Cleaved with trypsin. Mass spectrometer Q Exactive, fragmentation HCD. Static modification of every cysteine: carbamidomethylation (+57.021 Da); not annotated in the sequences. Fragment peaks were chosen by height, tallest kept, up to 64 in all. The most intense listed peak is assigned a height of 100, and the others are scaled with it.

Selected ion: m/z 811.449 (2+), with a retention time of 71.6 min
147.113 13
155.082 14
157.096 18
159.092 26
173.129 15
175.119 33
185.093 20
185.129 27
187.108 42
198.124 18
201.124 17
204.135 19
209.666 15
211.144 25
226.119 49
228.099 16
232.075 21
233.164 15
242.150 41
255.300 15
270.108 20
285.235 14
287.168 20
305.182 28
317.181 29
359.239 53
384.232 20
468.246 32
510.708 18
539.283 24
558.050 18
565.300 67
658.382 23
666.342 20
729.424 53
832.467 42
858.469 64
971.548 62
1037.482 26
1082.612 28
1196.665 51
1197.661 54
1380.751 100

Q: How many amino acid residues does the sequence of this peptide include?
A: 15 amino acid residues.

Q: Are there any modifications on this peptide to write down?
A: No modification to report.

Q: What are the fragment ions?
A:
175.119  y1 +R
359.239  y3 +AL
658.382  y6 +ALD
729.424  y7 +A
858.469  y8 +E
971.548  y9 +L
1196.665  y11 +PQ
1380.751  y13 +PS
242.150  b2 +LQ
468.246  int PQLE
539.283  int PQLEA
1197.661  y11 iso1

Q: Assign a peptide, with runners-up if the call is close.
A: {"LQPSPQLEAALDALR": "99%"}

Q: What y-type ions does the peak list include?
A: y1, y3, y6, y7, y8, y9, y11 and y13.

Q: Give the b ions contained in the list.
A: b2.